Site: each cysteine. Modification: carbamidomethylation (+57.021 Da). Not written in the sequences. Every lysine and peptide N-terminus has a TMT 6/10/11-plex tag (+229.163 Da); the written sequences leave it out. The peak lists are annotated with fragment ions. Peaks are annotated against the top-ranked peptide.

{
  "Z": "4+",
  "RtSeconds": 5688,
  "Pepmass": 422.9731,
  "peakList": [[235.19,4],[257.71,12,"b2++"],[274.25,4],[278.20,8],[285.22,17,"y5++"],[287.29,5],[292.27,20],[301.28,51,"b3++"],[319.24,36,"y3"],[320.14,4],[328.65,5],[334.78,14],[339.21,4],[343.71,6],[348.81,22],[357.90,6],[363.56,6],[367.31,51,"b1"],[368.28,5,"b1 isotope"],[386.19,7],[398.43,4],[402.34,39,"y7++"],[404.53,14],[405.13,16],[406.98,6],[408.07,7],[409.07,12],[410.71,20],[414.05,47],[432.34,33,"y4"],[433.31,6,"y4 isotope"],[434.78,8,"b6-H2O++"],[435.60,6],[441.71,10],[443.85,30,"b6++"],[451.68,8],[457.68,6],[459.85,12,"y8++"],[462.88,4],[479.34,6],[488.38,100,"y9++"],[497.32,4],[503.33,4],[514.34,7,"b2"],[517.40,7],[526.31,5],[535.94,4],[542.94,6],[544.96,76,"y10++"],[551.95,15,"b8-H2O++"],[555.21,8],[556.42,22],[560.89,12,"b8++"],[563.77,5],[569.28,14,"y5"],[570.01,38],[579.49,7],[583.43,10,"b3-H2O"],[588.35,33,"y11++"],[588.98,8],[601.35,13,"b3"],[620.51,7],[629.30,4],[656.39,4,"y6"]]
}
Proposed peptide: HFSLGDFSHLGSR
Confidence in the match: almost certain, 99%
PTMs: only the fixed ones
Elemental formula: C73[13C]4H114N21[15N]O21
Calculated monoisotopic mass: 1687.8633 Da
Explained intensity: 59%
Cleavages seen: 10 of 12
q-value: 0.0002
From protein: Capping protein, Arp2/3 and myosin-I linker protein 2 (CARMIL2, Q6F5E8)
Residues: 192-204
Organism: Homo sapiens
Observed mass: 1687.863 Da
Order not fixed by the main ion series: G11-R13

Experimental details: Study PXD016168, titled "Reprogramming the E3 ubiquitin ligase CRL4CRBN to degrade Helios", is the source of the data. The biological source of the sample is Homo sapiens. The sample: run type: fraction series; strain: Jurkat; material: cells; health: T-cell acute lymphoblastic leukemia cell line; time: 4 hours; tmt channels: vehicle (DMSO) x3, ALV1 1 µM, ALV2 1 µM; fraction: 20. Cleaved with trypsin. Instrument: Orbitrap Fusion Lumos, CID. Fragment tolerance: 0.5 m/z.